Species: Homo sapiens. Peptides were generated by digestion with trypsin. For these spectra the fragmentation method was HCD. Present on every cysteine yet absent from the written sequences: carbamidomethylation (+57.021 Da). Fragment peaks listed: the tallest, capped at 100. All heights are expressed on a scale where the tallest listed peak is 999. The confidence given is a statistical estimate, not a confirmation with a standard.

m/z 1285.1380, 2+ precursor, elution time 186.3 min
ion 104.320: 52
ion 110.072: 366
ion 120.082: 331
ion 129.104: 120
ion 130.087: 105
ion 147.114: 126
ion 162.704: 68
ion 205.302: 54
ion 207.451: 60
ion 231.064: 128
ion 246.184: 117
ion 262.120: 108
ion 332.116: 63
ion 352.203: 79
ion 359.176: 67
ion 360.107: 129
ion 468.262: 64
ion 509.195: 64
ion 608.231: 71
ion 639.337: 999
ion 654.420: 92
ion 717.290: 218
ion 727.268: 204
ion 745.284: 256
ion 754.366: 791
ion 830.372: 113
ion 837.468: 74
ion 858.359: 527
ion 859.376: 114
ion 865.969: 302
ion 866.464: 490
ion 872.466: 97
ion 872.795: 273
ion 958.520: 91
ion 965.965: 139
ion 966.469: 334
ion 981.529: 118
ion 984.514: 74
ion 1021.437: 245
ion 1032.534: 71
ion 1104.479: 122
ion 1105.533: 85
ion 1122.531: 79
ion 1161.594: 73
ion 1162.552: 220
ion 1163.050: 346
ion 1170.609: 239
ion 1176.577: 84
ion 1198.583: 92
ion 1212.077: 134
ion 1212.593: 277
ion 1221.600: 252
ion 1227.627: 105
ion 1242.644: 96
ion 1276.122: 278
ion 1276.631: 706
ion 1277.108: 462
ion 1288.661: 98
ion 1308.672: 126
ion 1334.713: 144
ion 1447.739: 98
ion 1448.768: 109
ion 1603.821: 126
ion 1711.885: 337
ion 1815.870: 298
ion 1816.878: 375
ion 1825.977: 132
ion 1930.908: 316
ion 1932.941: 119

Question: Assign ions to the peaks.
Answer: {"immonium H": 110.072, "immonium F": 120.082, "y(1)-H2O": 129.104, "y(1)-NH3": 130.087, "y(1)": 147.114, "b(2)": 231.064, "y(2)": 246.184, "a(3)": 332.116, "int. THL": 352.203, "b(3)": 360.107, "int. VRPD": 468.262, "int. N[Deamidated]TYE": 509.195, "b(5)": 608.231, "y(5)": 639.337, "a(6)": 717.290, "b(6)-H2O": 727.268, "b(6)": 745.284, "y(6)": 754.366, "a(7)": 830.372, "b(7)": 858.359, "b(16) 2+": 965.965, "y(16) 2+": 981.529, "b(8)": 1021.437, "b(9)-H2O": 1104.479, "y(9)-NH3": 1105.533, "y(9)": 1122.531, "y(19)-NH3 2+": 1161.594, "b(19) 2+": 1162.552, "b(19) 2+ 13C": 1163.050, "b(20) 2+": 1212.077, "y(10)": 1221.600, "y(20) 2+": 1227.627, "p-H2O 2+": 1276.122, "p-NH3 2+": 1276.631, "y(11)": 1334.713, "b(12)": 1447.739, "b(13)": 1603.821, "y(14)": 1711.885, "b(15)": 1815.870, "b(15) 13C": 1816.878, "b(16)": 1930.908}

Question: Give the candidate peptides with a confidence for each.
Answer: DDEFTHLYTLIVRPDN[Deamidated]TYEVK
Certainty: firm, 99%
Runners-up: none close

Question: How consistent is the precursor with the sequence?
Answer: The m/z should be 1285.1265 in theory, so the error is +9.0 ppm.